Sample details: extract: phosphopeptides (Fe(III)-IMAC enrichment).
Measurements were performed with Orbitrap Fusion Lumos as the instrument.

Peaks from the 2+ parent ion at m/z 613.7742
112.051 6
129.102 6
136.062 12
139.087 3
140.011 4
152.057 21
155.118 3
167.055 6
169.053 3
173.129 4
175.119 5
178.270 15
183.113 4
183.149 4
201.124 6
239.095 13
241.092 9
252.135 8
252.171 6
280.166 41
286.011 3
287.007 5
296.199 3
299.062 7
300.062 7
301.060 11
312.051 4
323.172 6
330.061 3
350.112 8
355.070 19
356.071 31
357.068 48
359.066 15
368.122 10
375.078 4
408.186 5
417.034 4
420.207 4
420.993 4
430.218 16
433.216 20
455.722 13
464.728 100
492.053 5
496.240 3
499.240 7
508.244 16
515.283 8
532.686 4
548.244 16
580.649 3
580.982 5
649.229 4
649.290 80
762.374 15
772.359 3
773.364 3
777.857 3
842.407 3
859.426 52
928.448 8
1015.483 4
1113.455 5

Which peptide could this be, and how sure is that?
- LSS(ph)PLTDSGNR (99%)

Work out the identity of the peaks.
173.129 (a(2)), 175.119 (y(1)), 183.113 (b(2)-H2O), 201.124 (b(2)), 350.112 (b(3)-H2O), 368.122 (b(3)), 430.218 (y(8)^2), 433.216 (y(4)), 464.728 (y(9)-H3PO4^2), 508.244 (y(10)-H3PO4^2), 548.244 (y(5)), 649.290 (y(6)), 762.374 (y(7)), 842.407 (y(8)-NH3), 859.426 (y(8)), 928.448 (y(9)-H3PO4), 1015.483 (y(10)-H3PO4), 1113.455 (y(10))

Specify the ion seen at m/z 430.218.
At m/z 430.218: y(8)^2, corresponding to the last 8 residues (PLTDSGNR), charge 2+.

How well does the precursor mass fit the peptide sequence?
m/z calculated: 613.7743. Resulting error: -0.1 ppm.

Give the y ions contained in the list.
y1, y4, y5, y6, y7, y8 and y10.